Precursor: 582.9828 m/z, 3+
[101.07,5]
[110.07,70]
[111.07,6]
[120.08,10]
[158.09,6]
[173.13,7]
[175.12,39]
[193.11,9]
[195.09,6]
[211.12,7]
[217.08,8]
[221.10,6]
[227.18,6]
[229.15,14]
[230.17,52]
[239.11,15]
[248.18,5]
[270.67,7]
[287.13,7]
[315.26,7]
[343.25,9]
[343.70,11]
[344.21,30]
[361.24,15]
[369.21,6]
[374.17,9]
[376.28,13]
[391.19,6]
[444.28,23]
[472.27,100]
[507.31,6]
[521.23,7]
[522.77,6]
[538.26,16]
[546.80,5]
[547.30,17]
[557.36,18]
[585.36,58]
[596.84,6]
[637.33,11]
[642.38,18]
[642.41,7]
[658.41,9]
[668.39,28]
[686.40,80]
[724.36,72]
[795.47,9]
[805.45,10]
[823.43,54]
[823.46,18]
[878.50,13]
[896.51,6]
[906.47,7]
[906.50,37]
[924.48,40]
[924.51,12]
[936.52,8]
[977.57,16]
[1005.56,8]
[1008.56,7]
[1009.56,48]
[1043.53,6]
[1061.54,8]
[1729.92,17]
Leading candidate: (+229.16)-NQITHTVSVFSER
Estimated probability: 0.99
Elemental formula: C73[13C]4H124N21[15N]O24; Theoretical neutral mass: 1745.9263 Da; Error: +0.1 ppm; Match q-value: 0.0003; Protein: Collagen alpha-6(VI) chain (Col6a6, Q8C6K9); Position in protein: 408-420; Organism: Mus musculus; Precursor neutral mass: 1745.927 Da; Order not shown by the fragments: S11-E12
Ions assigned:
175.12  y1
391.19  y3
538.26  y4
637.33  y5
724.36  y6
823.43  y7
924.48  y8
1061.54  y9
344.21  b1
472.27  b2
585.36  b3
686.40  b4
823.46  b5
924.51  b6
158.09  y1-NH3
287.13  y2-NH3
374.17  y3-NH3
521.23  y4-NH3
906.47  y8-H2O
1043.53  y9-H2O
668.39  b4-H2O
805.45  b5-H2O
906.50  b6-H2O
1005.56  b7-H2O
546.80  b8-H2O 2+
444.28  a2
557.36  a3
658.41  a4
795.47  a5
896.51  a6
211.12  internal TH-CO
217.08  internal SE
221.10  internal TH-H2O
239.11  internal TH
101.07  Q immonium
110.07  H immonium
120.08  F immonium
230.17  whole tag
111.07  H immonium isotope

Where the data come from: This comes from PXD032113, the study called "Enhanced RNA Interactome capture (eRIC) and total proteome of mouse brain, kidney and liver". This one is from Mus musculus. Sample conditions: strain: C57BL/6J; genotype: wild type. Digested with trypsin. MS instrument: Orbitrap Fusion Lumos.